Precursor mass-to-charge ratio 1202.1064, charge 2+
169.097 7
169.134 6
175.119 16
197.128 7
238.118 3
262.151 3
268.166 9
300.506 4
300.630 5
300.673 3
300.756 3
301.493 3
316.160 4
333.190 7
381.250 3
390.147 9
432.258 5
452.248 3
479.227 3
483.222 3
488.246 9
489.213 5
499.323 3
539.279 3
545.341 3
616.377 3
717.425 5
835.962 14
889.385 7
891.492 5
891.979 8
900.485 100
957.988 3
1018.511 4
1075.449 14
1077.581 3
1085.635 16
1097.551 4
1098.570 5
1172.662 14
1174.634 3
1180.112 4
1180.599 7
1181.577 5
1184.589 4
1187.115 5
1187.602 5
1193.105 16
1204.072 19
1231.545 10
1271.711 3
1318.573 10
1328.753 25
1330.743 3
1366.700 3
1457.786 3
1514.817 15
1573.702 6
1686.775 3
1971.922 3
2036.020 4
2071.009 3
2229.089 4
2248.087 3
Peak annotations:
175.119: y1+ +R
262.151: y2+ +S
333.190: y3+ +A
432.258: y4+ +V
545.341: y5+ +L
616.377: y6+ +A
717.425: y7+ +T
1085.635: y11+
1172.662: y12+ +S
1271.711: y13+ +V
1328.753: y14+ +G
1457.786: y15+ +E
1514.817: y16+ +G
835.962: y17++ +R
900.485: y18++ +E
957.988: y19++ +D
390.147: b3+ +C(pyrocam)FV
489.213: b4+ +V
889.385: b7+ +DER
1075.449: b9+ +GE
1231.545: b11+ +GV
1318.573: b12+ +S
1573.702: b15+ +PSA
1686.775: b16+ +I
1971.922: b19+ +TAL
2071.009: b20+ +V
2229.089: b22+ +AS
316.160: y3-NH3+
891.492: y18-H2O++
891.979: y18-NH3++
1193.105: parent-H2O++
Interpretation: C(pyrocam)FVVDERGEGVSPSAITALVASR (70%)
Precursor neutral mass: 2402.198 Da

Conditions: The material is from Streptomyces peucetius subsp. caesius. Enzyme used for proteolysis: trypsin. Data were collected with HCD fragmentation on Q Exactive HF.